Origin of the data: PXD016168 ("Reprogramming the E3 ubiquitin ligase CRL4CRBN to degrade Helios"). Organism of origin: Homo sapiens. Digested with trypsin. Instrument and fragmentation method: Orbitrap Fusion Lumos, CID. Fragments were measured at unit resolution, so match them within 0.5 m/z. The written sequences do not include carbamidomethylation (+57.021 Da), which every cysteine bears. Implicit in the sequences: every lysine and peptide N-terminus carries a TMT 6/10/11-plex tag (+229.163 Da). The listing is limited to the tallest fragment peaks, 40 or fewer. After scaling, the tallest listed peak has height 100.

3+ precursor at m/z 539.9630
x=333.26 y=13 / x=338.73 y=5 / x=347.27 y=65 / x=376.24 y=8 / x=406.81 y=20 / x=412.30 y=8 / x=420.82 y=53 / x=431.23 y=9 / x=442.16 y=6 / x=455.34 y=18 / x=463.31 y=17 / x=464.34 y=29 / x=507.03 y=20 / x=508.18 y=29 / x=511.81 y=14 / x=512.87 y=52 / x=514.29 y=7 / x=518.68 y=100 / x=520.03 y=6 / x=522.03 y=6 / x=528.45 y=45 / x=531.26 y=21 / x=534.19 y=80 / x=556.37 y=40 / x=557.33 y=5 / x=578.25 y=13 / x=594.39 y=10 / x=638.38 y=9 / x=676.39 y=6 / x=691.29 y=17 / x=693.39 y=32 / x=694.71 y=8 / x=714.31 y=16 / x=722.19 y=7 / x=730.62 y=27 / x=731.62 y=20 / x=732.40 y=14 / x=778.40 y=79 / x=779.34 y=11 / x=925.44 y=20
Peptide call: VLNHFSIM[Oxidation]QQR
Confidence: 0.99
Modified residues: oxidation on M8; Elemental formula: C68[13C]4H117N20[15N]O19S; Share of listed intensity explained: 59%; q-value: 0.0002; Protein's organism: Homo sapiens; Measured neutral mass: 1616.867 Da
Peak identities:
mz,ion
534.19,precursor-H2O+++
778.40,y6
347.27,b4++
420.82,b5++
528.45,a3
556.37,b3
693.39,b4
464.34,b6++
925.44,y7
455.34,b6-H2O++
691.29,y5
463.31,y7++
511.81,b7-H2O++
578.25,y4
779.34,y6 isotope
594.39,b8++
431.23,y3
676.39,b4-NH3
442.16,b2
557.33,b3 isotope